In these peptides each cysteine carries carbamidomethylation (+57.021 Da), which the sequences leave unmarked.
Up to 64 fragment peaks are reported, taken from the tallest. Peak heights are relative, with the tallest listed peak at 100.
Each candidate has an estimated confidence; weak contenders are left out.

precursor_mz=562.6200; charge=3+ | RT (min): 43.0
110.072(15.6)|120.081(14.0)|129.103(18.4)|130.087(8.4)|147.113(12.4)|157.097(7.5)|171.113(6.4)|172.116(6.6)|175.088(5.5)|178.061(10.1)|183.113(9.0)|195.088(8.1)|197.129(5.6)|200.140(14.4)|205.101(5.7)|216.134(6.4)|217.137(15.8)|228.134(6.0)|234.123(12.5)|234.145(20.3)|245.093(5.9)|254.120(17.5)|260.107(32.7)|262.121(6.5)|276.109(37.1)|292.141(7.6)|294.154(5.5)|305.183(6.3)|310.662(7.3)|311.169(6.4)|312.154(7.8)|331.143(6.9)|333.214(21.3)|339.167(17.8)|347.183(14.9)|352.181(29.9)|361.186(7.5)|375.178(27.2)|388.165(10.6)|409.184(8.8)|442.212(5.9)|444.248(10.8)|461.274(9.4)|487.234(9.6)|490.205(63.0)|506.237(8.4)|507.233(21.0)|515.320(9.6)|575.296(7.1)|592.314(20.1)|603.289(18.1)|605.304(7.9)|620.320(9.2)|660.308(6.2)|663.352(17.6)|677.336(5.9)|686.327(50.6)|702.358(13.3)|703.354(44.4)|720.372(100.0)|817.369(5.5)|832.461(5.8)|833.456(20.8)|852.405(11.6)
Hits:
- [+42.0106]-GGHVDLTMLGAMQVSK (confidence 90%)
Mods: acetylation on the N-terminus
Monoisotopic mass: 1684.8277 Da
Mass error: +6.2 ppm
Species: Homo sapiens
Neutral mass: 1684.838 Da
Residues whose order the peaks leave open: G1-M8
Identified fragments: 147.113 y1, 234.145 y2, 333.214 y3, 461.274 y4, 592.314 y5, 663.352 y6, 720.372 y7, 833.456 y8, 129.103 y1-H2O, 130.087 y1-NH3, 216.134 y2-H2O, 444.248 y4-NH3, 702.358 y7-H2O, 276.109 b3-H2O, 375.178 b4-H2O, 490.205 b5-H2O, 603.289 b6-H2O, 171.113 LG internal, 195.088 GH internal, 200.140 QV-CO internal, 228.134 QV internal, 260.107 MQ internal, 331.143 AMQ internal, 388.165 GAMQ internal, 409.184 GHVD internal, 110.072 imm(H)

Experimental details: The sample derives from Homo sapiens. Proteins were digested with trypsin. Fragmentation was done with HCD.